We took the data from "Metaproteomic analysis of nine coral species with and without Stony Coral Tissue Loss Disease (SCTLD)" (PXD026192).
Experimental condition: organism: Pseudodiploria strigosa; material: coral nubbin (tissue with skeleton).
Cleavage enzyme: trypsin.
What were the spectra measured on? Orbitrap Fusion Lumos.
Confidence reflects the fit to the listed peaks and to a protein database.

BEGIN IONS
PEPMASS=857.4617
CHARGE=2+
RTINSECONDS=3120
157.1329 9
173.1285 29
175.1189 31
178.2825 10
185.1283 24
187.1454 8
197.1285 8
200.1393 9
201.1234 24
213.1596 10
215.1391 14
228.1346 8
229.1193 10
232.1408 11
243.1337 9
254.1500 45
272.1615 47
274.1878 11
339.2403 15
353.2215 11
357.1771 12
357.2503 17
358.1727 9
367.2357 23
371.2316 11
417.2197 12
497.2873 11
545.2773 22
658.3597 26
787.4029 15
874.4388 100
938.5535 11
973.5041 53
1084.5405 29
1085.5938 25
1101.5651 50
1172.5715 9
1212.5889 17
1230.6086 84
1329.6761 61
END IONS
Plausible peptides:
1) LASIVEQVSELQNAGR	confident, 99%
Share of listed intensity explained: 85% | Bond coverage: 13 of 15 | Observed mass: 1712.909 Da | Residues whose order the peaks leave open: L1-A2, N13-A14
Labelled peaks: 874.4388 y8+, 1230.6086 y11+, 1329.6761 y12+, 973.5041 y9+, 1101.5651 y10+, 272.1615 b3+, 254.1500 b3-H2O+, 175.1189 y1+, 173.1285 int. SI-CO, 1084.5405 y10-NH3+, 658.3597 y6+, 201.1234 int. SI, 185.1283 b2+, 367.2357 b4-H2O+, 545.2773 y5+, 1212.5889 y11-H2O+, 787.4029 y7+, 215.1391 int. EL-CO, 357.1771 int. VEQ, 417.2197 y4+, 232.1408 y2+, 371.2316 int. ASIV, 213.1596 int. IV, 229.1193 int. VE, 243.1337 int. EL, 200.1393 int. QV-CO, 157.1329 a2+, 228.1346 int. QV